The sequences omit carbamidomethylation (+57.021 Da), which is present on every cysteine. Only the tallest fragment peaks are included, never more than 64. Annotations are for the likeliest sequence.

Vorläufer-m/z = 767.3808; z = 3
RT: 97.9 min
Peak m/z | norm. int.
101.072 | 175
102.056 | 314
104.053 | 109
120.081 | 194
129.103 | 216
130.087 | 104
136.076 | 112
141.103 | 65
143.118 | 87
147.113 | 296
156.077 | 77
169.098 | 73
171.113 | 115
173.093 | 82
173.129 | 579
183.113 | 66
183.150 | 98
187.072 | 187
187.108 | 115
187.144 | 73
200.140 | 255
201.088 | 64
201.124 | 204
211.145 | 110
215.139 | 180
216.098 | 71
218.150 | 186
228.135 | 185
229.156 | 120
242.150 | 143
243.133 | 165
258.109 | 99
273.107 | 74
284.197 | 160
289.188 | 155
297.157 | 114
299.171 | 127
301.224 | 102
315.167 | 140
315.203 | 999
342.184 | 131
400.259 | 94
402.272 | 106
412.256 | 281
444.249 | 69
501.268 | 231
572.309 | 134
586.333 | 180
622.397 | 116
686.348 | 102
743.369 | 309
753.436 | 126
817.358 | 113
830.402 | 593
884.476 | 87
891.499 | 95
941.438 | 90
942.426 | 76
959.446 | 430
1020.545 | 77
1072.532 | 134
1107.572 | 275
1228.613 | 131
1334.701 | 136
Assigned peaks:
147.113  y1
218.150  y2
315.203  y3
444.249  y4
501.268  y5
572.309  y6
686.348  y7
743.369  y8
830.402  y9
959.446  y10
1072.532  y11
171.113  b2
284.197  b3
412.256  b4
622.397  b6
753.436  b7
884.476  b8
1228.613  b12
129.103  y1-H2O
130.087  y1-NH3
200.140  y2-H2O
201.124  y2-NH3
941.438  y10-H2O
942.426  y10-NH3
143.118  a2
141.103  int(PA-CO)
169.098  int(PA)
183.150  int(PI-CO)
187.072  int(GE)
211.145  int(PI)
215.139  int(EL-CO)
216.098  int(SAG)
242.150  int(IQ)
243.133  int(EL)
258.109  int(AGE)
299.171  int(GIQ)
342.184  int(PIM)
101.072  immonium Q
102.056  immonium E
104.053  immonium M
Best match: LGIQPIMMSAGELESGNAGEPAK
Conf.: almost certain, 99%
Mods: none
Molecular formula: C97H162N26O34S2
Theoretical neutral mass: 2299.1188 Da
Precursor mass error: +0.8 ppm
Bonds covered: 17 of 22
Neutral mass: 2299.121 Da
Order not shown by the fragments: L1-G2, P5-I6, S9-E12

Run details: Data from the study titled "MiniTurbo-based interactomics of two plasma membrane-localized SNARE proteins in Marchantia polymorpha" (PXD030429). Species of origin: Marchantia polymorpha. Digested with trypsin. MS instrument: Q Exactive | fragmentation: HCD.